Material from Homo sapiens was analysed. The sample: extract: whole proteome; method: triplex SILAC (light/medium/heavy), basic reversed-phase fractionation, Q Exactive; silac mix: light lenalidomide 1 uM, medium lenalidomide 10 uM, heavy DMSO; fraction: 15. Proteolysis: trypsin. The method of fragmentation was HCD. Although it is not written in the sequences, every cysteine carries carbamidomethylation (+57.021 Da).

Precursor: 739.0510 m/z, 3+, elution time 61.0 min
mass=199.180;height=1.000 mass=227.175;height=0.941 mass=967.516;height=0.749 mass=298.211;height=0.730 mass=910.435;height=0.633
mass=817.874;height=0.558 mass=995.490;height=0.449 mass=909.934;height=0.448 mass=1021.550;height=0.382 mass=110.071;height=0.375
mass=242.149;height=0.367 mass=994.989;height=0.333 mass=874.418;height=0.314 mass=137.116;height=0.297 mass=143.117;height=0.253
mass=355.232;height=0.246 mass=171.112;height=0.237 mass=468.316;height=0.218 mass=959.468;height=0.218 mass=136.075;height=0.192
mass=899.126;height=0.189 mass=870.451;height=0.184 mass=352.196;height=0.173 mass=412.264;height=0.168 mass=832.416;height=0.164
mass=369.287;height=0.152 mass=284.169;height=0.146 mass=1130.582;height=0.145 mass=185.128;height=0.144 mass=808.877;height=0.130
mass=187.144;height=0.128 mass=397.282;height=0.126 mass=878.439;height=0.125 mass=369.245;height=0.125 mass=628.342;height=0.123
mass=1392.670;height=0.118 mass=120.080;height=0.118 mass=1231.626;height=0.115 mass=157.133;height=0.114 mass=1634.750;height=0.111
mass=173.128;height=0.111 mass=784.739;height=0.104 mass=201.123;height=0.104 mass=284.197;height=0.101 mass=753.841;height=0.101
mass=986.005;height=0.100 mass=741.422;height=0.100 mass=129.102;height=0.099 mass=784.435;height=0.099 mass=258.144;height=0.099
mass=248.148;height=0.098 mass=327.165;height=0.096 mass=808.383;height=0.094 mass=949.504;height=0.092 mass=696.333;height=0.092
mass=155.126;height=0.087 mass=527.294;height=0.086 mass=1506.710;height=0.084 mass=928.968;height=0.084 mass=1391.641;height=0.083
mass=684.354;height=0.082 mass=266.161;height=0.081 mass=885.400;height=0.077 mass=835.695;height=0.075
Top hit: LLAVAIGADCTYPELTDKHK
Confidence: 99%
Alternative assignments: -
Mods: only the fixed ones; Formula: C98H159N25O31S; Theoretical neutral mass: 2214.1355 Da; Error: -1.9 ppm; Cleavages seen: 16 of 19; Protein's organism: Homo sapiens; Neutral mass: 2214.131 Da; Order taken from the database: G7-A8, H19-K20
Peak identities:
ion	m/z
H immonium	110.07
y1-H2O+	129.10
Y immonium	136.08
int. AV-CO	143.12
int. LA-CO	157.13
int. AV	171.11
int. LA	185.13
a2+	199.18
b2+	227.18
int. AVA	242.15
y2-H2O+	266.16
y2+	284.17
int. LAV	284.20
b3+	298.21
int. LAVA	355.23
a4+	369.29
b4+	397.28
y3+	412.26
b5+	468.32
y4+	527.29
y5+	628.34
int. PELTDK	684.35
y11++	696.33
y6+	741.42
y12++	753.84
y14-H2O++	808.88
y14++	817.87
y7+	870.45
y15++	874.42
y16++	909.93
y16++ 13C	910.44
y8-H2O+	949.50
y17++	959.47
y8+	967.52
y18++	994.99
y18++ 13C	995.49
y9+	1130.58
y10+	1231.63
y11+	1391.64
y14+	1634.75